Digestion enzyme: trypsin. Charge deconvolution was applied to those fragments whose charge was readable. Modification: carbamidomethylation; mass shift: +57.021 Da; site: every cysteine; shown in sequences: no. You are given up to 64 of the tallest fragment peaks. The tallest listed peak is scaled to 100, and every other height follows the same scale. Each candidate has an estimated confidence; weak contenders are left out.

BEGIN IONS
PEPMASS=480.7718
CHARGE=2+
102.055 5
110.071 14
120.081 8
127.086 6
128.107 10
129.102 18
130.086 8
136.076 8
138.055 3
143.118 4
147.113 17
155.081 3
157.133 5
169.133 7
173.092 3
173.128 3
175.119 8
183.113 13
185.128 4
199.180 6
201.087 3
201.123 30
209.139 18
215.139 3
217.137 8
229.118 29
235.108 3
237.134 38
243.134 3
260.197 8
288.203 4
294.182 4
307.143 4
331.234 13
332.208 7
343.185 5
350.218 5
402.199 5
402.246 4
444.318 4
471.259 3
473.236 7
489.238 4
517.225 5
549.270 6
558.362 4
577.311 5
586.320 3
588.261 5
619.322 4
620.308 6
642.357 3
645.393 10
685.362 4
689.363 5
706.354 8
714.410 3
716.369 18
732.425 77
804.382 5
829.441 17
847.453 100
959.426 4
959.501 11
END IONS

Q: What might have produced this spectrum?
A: IDSSNIALK (prob. 99%)

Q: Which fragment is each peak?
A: 847.453 y8; 732.425 y7; 201.123 a2; 229.118 b2; 129.102 y1-H2O; 829.441 y8-H2O; 147.113 y1; 331.234 y3; 645.393 y6; 130.086 y1-NH3; 260.197 y2; 517.225 b5; 157.133 internal IA-CO; 402.199 internal SSNI; 444.318 y4; 558.362 y5; 185.128 internal IA; 714.410 y7-H2O

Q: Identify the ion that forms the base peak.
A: Assignment for m/z 847.453: y8, i.e. the last 8 residues (DSSNIALK), charge 1+.